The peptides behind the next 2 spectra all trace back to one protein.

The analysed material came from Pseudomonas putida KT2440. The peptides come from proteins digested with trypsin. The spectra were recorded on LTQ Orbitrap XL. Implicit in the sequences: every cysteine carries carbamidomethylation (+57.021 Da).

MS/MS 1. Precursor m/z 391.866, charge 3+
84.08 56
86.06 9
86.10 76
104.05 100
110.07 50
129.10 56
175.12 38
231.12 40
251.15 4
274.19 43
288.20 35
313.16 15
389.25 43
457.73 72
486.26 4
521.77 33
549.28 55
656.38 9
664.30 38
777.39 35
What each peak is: Imm-K-NH3 = 84.08, Imm-L/I = 86.10, Imm-M = 104.05, Imm-H = 110.07, y1+ = 175.12, internal HL = 251.15, y2+ = 288.20, b5++ = 313.16, y3+ = 389.25, y7++ = 457.73, y8++ = 521.77, y4+ = 549.28, y5+ = 664.30, y6+ = 777.39
Candidate: MKHLDCTLR
Match probability: 0.99

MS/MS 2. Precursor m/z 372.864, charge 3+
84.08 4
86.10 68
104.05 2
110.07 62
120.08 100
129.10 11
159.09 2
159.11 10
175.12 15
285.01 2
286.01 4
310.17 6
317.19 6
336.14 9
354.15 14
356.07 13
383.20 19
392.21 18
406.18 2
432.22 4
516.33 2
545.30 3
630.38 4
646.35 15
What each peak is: Imm-L/I = 86.10, Imm-H = 110.07, Imm-F = 120.08, y1+ = 175.12, y3+ = 317.19, y7-H2O++ = 383.20, y7++ = 392.21, y4+ = 432.22, y5+ = 545.30, y6+ = 646.35
Candidate: FSVHTLDAAR
Match probability: 0.99

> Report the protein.
Aldolase/synthase (PP_1791, Q88LY5).

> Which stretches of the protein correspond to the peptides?
MKHLDCTLR (1-9), FSVHTLDAAR (321-330).

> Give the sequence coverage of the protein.
In residues: 19 of 534, or 4%.